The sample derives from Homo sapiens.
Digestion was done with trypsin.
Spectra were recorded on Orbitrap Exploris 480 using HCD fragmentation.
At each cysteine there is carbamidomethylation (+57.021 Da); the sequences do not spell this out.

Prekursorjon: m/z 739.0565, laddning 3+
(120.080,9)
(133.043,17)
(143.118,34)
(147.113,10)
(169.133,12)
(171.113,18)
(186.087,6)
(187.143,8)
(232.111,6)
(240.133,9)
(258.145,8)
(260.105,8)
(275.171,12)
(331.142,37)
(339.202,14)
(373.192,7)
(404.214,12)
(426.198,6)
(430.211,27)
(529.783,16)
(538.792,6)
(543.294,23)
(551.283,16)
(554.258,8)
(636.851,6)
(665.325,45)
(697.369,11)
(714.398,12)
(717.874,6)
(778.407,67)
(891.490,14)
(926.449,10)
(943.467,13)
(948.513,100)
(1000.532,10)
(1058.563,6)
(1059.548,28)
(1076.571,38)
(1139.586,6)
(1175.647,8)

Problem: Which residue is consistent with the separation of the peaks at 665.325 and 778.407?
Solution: Observed difference: 113.082. Matching residue: leucine or isoleucine (L/I). Residue mass: 113.084.

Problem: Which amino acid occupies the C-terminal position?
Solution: K = lysine.

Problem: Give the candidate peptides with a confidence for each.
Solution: AVCVLK[+43.0058]GDGPVQGIINFEQK
Probability: 90%

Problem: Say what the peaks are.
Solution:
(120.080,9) imm F
(133.043,17) imm C(cam)
(143.118,34) a2
(147.113,10) y1
(169.133,12) ?
(171.113,18) b2
(186.087,6) int(QG)
(187.143,8) ?
(232.111,6) int(VC-CO)
(240.133,9) ?
(258.145,8) y2-NH3
(260.105,8) int(VC)
(275.171,12) y2
(331.142,37) b3
(339.202,14) ?
(373.192,7) int(CVL)
(404.214,12) y3
(426.198,6) ?
(430.211,27) b4
(529.783,16) y9-H2O^2+
(538.792,6) y9^2+
(543.294,23) b5
(551.283,16) y4
(554.258,8) ?
(636.851,6) y11^2+
(665.325,45) y5
(697.369,11) b6-NH3
(714.398,12) b6
(717.874,6) ?
(778.407,67) y6
(891.490,14) y7
(926.449,10) ?
(943.467,13) b9
(948.513,100) y8
(1000.532,10) ?
(1058.563,6) y9-H2O
(1059.548,28) y9-NH3
(1076.571,38) y9
(1139.586,6) b11
(1175.647,8) y10

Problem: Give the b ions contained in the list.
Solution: b2, b3, b4, b5, b6, b9 and b11.

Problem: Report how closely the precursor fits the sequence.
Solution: The computed m/z is 739.0562; the error is therefore +0.4 ppm.

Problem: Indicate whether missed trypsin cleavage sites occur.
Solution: No missed cleavages.